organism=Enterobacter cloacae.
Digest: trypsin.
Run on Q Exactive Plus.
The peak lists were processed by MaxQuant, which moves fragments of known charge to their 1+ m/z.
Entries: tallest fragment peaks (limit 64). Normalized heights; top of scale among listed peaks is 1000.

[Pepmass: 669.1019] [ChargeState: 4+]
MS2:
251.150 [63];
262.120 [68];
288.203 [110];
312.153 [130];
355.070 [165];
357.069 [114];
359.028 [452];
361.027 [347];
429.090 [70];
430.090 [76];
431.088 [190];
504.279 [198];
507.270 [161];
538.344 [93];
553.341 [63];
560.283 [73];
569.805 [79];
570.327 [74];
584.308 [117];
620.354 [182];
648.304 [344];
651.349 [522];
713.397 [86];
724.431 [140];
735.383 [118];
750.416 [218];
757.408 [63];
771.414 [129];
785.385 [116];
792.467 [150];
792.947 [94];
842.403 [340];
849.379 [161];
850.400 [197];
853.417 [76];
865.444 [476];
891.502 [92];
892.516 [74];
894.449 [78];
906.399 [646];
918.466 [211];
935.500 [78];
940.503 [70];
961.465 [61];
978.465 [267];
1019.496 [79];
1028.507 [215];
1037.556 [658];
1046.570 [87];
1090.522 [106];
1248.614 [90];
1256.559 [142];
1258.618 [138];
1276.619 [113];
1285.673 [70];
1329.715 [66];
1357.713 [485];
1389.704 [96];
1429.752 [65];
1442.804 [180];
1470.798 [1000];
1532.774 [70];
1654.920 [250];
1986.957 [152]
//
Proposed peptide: KGAELANSFKPDVIIALGGGSPM[+15.9949]DAAK [99%]
PTMs: oxidation on M23; Elemental formula: C117H193N31O38S; Explained intensity: 37%; Bonds covered: 11 of 26; Observed mass: 2672.378 Da; Residues whose order the peaks leave open: K1-A6, N7-F9, P11-V13, G19-S21, P22-M23, D24-K27
Peak assignments: 648.304: y6, 849.379: y9, 906.399: y10, 1019.496: y11, 1090.522: y12, 570.327: b6, 918.466: b9, 1046.570: b10, 1357.713: b13, 1470.798: b14, 1654.920: b16, 757.408: b23 3+, 584.308: y6-CH4SO, 785.385: y9-CH4SO, 842.403: y10-CH4SO, 1329.715: a13, 1442.804: a14